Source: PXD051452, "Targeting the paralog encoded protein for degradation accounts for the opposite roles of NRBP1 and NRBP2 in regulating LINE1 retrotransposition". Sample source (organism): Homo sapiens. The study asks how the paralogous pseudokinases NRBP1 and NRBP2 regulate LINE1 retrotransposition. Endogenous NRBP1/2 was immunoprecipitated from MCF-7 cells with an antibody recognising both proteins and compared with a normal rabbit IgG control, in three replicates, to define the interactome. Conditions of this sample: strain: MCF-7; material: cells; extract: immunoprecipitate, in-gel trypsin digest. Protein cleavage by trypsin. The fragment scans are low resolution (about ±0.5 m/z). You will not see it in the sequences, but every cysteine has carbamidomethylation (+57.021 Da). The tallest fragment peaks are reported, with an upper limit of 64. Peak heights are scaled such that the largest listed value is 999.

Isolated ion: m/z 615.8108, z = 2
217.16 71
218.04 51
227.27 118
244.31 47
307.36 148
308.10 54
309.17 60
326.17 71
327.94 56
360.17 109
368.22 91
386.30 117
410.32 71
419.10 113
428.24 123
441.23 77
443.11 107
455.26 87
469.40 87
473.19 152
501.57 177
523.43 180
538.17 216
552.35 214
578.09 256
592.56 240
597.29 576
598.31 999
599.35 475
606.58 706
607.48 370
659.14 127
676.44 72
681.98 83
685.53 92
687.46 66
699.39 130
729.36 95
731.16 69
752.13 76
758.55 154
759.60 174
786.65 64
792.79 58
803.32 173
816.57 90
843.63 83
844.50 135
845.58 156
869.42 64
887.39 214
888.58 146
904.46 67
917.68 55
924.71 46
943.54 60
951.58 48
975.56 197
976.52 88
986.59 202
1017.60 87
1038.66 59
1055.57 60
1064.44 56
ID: (+26.02)-MSVEADINGLR
Est. probability: 80%
Close rivals: none
Neutral mass: 1229.607 Da
Annotated peaks:
217.16 71 a2
218.04 51 ?
227.27 118 ?
244.31 47 ?
307.36 148 ?
308.10 54 ?
309.17 60 ?
326.17 71 b3-H2O
327.94 56 ?
360.17 109 ?
368.22 91 ?
386.30 117 ?
410.32 71 ?
419.10 113 ?
428.24 123 ?
441.23 77 y4-H2O
443.11 107 ?
455.26 87 b4-H2O
469.40 87 ?
473.19 152 b4
501.57 177 ?
523.43 180 ?
538.17 216 ?
552.35 214 ?
578.09 256 ?
592.56 240 ?
597.29 576 ?
598.31 999 ?
599.35 475 ?
606.58 706 parent-H2O^2+
607.48 370 ?
659.14 127 b6
676.44 72 ?
681.98 83 ?
685.53 92 ?
687.46 66 y6
699.39 130 ?
729.36 95 ?
731.16 69 ?
752.13 76 ?
758.55 154 y7
759.60 174 ?
786.65 64 ?
792.79 58 ?
803.32 173 ?
816.57 90 ?
843.63 83 ?
844.50 135 ?
845.58 156 ?
869.42 64 ?
887.39 214 y8
888.58 146 y8 13C
904.46 67 ?
917.68 55 ?
924.71 46 ?
943.54 60 b9
951.58 48 ?
975.56 197 ?
976.52 88 ?
986.59 202 y9
1017.60 87 ?
1038.66 59 b10-H2O
1055.57 60 y10-H2O
1064.44 56 ?